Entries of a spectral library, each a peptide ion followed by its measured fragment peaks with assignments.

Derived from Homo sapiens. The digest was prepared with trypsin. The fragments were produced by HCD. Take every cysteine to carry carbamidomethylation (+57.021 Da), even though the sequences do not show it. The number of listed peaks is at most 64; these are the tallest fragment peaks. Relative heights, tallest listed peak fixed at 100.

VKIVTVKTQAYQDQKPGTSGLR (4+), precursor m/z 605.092
101.071 5 imm Q
104.053 5
110.071 11
120.081 3
129.102 100
136.076 14 imm Y
137.116 16
143.118 4
147.113 2
166.086 4
171.112 3
171.149 7
173.128 6
175.119 4 y1+
181.139 3
183.148 3
185.165 8
199.144 4
201.123 4
203.121 3
213.159 4
228.170 14 b2+
235.108 3
239.149 3
240.134 5
247.109 3
266.124 3
270.180 8
280.207 15
288.203 2 y2+
310.174 4
341.254 8 b3+
344.192 7 y7++
369.249 3
375.169 8
422.213 6
444.750 3
463.760 3 y9-NH3++
472.268 2 y9++
528.308 3
553.254 7
580.574 3
590.323 3 y6+
593.304 3 y16+++
593.650 3
660.015 5 y18+++
675.845 2
687.377 45 y7+
693.040 9 y19+++
702.351 2 y13-NH3++
709.343 2
710.860 3 y13++
711.367 3 y13++ isotope
730.367 3
730.736 9 y20+++
774.891 3 y14++
815.468 3 y8+
825.416 6 y15++
825.917 7 y15++ isotope
888.486 7
889.465 5 y16++
944.571 4
989.533 4
990.513 2
Estimated probability: 0.99